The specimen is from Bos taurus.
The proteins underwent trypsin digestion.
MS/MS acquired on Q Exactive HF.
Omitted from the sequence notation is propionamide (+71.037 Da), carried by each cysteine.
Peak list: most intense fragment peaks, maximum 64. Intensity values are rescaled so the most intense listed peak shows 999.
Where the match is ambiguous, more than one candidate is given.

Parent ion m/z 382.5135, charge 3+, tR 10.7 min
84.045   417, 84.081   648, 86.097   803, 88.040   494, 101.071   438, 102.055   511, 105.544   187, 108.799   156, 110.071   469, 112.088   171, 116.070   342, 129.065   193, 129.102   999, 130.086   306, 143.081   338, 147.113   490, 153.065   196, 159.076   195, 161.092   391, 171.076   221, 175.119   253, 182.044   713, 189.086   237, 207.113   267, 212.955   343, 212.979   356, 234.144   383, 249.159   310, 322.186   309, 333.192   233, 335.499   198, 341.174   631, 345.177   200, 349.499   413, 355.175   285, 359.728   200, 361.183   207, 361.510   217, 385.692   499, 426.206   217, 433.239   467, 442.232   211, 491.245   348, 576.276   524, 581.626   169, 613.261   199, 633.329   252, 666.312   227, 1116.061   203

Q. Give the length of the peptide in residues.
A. It contains 10 residues.

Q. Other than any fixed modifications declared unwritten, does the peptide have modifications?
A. Yes, the following: oxidation on M2.

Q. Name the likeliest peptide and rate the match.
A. DM[Oxidation]LHAEAQSK (0.99)

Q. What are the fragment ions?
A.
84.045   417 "Imm-E-H2O", 84.081   648 "Imm-K-NH3", 86.097   803 "Imm-L/I", 88.040   494 "a1", 101.071   438 "Imm-Q", 102.055   511 "Imm-E", 105.544   187 "?", 108.799   156 "?", 110.071   469 "Imm-H", 112.088   171 "?", 116.070   342 "?", 129.065   193 "?", 129.102   999 "y1-H2O", 130.086   306 "y1-NH3", 143.081   338 "?", 147.113   490 "y1", 153.065   196 "?", 159.076   195 "?", 161.092   391 "?", 171.076   221 "?", 175.119   253 "?", 182.044   713 "?", 189.086   237 "?", 207.113   267 "?", 212.955   343 "?", 212.979   356 "?", 234.144   383 "y2", 249.159   310 "?", 322.186   309 "internal LHA", 333.192   233 "?", 335.499   198 "?", 341.174   631 "?", 345.177   200 "y3-NH3", 349.499   413 "?", 355.175   285 "?", 359.728   200 "?", 361.183   207 "?", 361.510   217 "?", 385.692   499 "y7^2", 426.206   217 "?", 433.239   467 "y4", 442.232   211 "y8^2", 491.245   348 "?", 576.276   524 "?", 581.626   169 "?", 613.261   199 "?", 633.329   252 "?", 666.312   227 "?", 1116.061   203 "?"

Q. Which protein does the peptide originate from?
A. PDZ and LIM domain protein 2 (PDLIM2, Q3T0C8), residues 59 to 68.

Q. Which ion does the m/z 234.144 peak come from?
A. The peak at m/z 234.144 is assigned to y2, which represents the last 2 residues (SK), charge 1+.

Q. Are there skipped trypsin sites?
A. None were missed.

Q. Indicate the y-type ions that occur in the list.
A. y1, y2, y4, y7 and y8.